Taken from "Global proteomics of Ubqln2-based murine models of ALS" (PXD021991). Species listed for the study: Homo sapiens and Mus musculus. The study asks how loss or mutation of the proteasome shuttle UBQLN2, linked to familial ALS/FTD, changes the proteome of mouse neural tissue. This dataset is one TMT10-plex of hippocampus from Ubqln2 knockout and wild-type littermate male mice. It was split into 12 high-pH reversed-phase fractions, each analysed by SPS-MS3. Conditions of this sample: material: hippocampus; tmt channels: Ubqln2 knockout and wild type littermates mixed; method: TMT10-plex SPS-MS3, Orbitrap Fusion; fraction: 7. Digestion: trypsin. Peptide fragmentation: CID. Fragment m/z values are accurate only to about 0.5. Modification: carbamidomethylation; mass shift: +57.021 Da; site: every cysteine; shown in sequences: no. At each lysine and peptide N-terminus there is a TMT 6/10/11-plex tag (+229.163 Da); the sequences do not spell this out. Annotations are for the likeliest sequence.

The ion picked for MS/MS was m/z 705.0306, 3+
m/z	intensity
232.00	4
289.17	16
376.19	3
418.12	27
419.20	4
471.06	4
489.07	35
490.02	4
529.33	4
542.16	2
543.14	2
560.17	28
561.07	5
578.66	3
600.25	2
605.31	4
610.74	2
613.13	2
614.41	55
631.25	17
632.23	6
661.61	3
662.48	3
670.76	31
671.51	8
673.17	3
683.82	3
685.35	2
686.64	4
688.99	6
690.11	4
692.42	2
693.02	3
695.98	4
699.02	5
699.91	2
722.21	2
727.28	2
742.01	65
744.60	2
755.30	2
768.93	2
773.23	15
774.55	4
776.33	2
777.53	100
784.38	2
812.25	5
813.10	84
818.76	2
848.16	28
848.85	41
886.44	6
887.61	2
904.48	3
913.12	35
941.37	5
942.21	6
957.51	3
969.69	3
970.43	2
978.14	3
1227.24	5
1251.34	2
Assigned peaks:
232.00 → y2
289.17 → y3
418.12 → y4
489.07 → y5
560.17 → y6
631.25 → y7
773.23 → y9
886.44 → y10
957.51 → y11
529.33 → b3
727.28 → b5
784.38 → b6
614.41 → b10²⁺
670.76 → b11²⁺
742.01 → b13²⁺
777.53 → b14²⁺
813.10 → b15²⁺
848.85 → b16²⁺
913.12 → b17²⁺
941.37 → b18²⁺
542.16 → y6-H2O
613.13 → y7-H2O
755.30 → y9-H2O
419.20 → y4 isotope
490.02 → y5 isotope
561.07 → y6 isotope
632.23 → y7 isotope
887.61 → y10 isotope
Candidate peptides:
#1 LADPTGEDQALAAAAAEGGR (very high, 99%)
Modified residues: only the fixed ones | Chemical formula: C85[13C]4H146N25[15N]O33 | Calculated mass: 2112.0650 Da | Precursor error: +2.3 ppm | Share of listed intensity explained: 81% | Bond coverage: 12 of 19 | Protein: PH domain leucine-rich repeat-containing protein phosphatase 1 (Phlpp1, Q8CHE4) | Precursor neutral mass: 2112.070 Da